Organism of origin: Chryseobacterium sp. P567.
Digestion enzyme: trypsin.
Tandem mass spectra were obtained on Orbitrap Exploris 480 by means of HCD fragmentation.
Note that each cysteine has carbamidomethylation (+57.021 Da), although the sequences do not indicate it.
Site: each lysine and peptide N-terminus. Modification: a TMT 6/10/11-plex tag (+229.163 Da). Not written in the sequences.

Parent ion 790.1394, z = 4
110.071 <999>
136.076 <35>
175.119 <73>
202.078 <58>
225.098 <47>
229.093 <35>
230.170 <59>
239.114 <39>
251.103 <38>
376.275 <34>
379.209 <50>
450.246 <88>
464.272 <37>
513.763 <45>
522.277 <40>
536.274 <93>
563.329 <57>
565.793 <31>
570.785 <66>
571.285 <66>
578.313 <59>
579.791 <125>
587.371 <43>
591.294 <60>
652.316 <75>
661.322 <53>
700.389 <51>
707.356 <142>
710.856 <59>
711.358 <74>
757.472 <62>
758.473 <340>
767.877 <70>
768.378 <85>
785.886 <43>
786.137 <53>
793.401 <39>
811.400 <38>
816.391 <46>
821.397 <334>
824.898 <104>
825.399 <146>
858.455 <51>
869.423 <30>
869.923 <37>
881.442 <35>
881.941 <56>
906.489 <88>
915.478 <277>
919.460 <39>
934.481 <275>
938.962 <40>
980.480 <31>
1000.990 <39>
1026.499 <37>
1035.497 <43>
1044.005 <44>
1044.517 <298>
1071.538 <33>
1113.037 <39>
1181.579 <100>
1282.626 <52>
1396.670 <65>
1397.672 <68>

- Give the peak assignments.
  110.071 (H immonium), 136.076 (Y immonium), 175.119 (y1), 225.098 (internal HS), 229.093 (internal NN), 230.170 (cleaved tag), 239.114 (internal TH), 251.103 (internal SY), 379.209 (y3), 450.246 (y4), 464.272 (b2), 513.763 (y10-H2O 2+), 536.274 (b7 2+), 563.329 (y5), 570.785 (b8-H2O 2+), 571.285 (b8-H2O 2+ isotope), 578.313 (b3), 579.791 (b8 2+), 591.294 (y11 2+), 652.316 (b9-H2O 2+), 661.322 (b9 2+), 700.389 (y6), 707.356 (b4), 710.856 (b10 2+), 711.358 (b10 2+ isotope), 767.877 (b11 2+), 768.378 (b11 2+ isotope), 785.886 (precursor-NH3 4+), 786.137 (precursor-NH3 4+ isotope), 793.401 (a5), 816.391 (b12-NH3 2+), 821.397 (b5), 824.898 (b12 2+), 825.399 (b12 2+ isotope), 858.455 (y8), 869.423 (y16 2+), 869.923 (y16 2+ isotope), 881.442 (b13 2+), 881.941 (b13 2+ isotope), 906.489 (a6), 915.478 (y9), 934.481 (b6), 980.480 (b15-NH3 2+), 1035.497 (y19-NH3 2+), 1044.005 (y19 2+), 1044.517 (y10), 1071.538 (b7), 1113.037 (b17-H2O 2+), 1181.579 (y11), 1282.626 (y12), 1396.670 (y13), 1397.672 (y13 isotope)

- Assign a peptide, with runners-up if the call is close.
  SFNENLHSYVNNINTHEGGTHLAGFR
Match probability: 99%

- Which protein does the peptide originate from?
  DNA gyrase subunit B (gyrB, A0A3G5Z5C6, Chryseobacterium indologenes), residues 266 to 291 (other genes whose proteins hold it: 1).

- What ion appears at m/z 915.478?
  For m/z 915.478, the assignment is y9: the last 9 residues (GGTHLAGFR), charge 1+.

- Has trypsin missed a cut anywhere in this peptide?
  There are none.